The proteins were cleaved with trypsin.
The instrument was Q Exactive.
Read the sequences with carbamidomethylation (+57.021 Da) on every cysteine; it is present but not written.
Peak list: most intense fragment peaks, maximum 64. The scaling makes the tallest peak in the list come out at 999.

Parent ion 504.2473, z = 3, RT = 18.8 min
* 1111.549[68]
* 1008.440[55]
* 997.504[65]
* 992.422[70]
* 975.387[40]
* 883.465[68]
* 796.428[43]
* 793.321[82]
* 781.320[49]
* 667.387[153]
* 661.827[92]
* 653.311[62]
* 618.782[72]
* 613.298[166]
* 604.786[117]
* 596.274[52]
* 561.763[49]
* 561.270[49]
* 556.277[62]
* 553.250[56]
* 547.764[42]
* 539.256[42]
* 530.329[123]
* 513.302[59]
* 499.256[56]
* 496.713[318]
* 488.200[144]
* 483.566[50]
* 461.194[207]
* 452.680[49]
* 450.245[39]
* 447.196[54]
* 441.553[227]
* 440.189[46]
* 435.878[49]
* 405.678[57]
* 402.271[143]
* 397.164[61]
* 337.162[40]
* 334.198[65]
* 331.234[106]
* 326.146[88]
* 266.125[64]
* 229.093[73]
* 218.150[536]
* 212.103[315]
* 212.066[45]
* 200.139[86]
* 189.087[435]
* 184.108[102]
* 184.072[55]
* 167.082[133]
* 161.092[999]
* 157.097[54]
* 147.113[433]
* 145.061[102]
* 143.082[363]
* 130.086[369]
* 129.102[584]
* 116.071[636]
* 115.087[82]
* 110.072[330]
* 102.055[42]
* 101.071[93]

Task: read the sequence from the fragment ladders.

With m/z 504.2473 and charge 3+, the precursor has a neutral mass of 1509.720 Da.

Series: y; read from: C-terminus; start: water plus a proton (19.018):
y1 147.113: +128.095 = K
y2 218.150: +71.037 = A
y3 331.234: +113.084 = L/I
y4 402.271: +71.037 = A
y5 530.329: +128.058 = Q
y6 667.387: +137.058 = H
y7 796.428: +129.041 = E
y8 883.465: +87.037 = S
y9 997.504: +114.039 = N
y10 1111.549: +114.045 = N
Subtracting the last y ion from MH+: 399.18 = an open gap

Putting the steps together: (399.18 Da)NNSEHQALAK. This is not a full sequence. Mass does not tell L from I, so L stands for either.

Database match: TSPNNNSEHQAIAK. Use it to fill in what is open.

Gap 399.18 -> TSPN (399.175)
Total: 1509.717 Da calculated, 1509.720 Da from the precursor.

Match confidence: firm, 99%
Explained peaks:
ion	m/z
Q immonium	101.071
E immonium	102.055
H immonium	110.072
y1-18	129.102
y1-17	130.086
y1	147.113
a2	161.092
int. PN-28	184.108
b2	189.087
y2-18	200.139
int. PN	212.103
y2	218.150
int. NN	229.093
int. HQ	266.125
int. PNN	326.146
y3	331.234
y6^2+	334.198
int. HQA	337.162
y4	402.271
int. PNNN	440.189
y12^3+	441.553
int. HQAI	450.245
y9^2+	499.256
y5-17	513.302
y5	530.329
y10-17^2+	547.764
y10^2+	556.277
y11-17^2+	604.786
y11^2+	613.298
y12-17^2+	653.311
y12^2+	661.827
y6	667.387
y7	796.428
y8	883.465
y9	997.504
y10	1111.549